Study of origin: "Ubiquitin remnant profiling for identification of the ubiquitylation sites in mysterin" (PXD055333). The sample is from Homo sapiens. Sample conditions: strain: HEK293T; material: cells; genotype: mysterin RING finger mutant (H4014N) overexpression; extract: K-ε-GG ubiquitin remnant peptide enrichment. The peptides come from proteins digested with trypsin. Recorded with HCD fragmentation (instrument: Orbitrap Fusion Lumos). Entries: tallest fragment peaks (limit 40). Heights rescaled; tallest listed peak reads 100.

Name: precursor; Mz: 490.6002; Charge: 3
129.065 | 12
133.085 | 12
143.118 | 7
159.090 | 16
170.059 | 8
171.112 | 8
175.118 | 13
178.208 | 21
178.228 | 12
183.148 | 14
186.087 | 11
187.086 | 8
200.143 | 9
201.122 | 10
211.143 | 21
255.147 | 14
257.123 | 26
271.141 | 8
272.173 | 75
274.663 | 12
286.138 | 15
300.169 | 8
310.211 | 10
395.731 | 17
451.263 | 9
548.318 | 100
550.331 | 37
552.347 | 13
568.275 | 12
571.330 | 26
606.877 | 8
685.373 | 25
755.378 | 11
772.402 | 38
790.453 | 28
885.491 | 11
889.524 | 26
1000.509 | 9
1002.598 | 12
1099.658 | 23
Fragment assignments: 175.118 is y1; 272.173 is y2; 571.330 is y4; 685.373 is y5; 772.402 is y6; 885.491 is y7; 1000.509 is y8; 300.169 is b2; 255.147 is y2-NH3; 755.378 is y6-NH3; 286.138 is internal GLD; 159.090 is W immonium
Sequence: WIGLDLSNGK[+114.0429]PR
Confidence: high, 99%
Runners-up: none found
Chemical formula: C65H104N20O19 | Calculated mass: 1468.7787 Da | Matched intensity: 34% | Cleavages seen: 8 of 11 | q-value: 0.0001 | From protein: T-complex protein 1 subunit alpha (TCP1, P17987)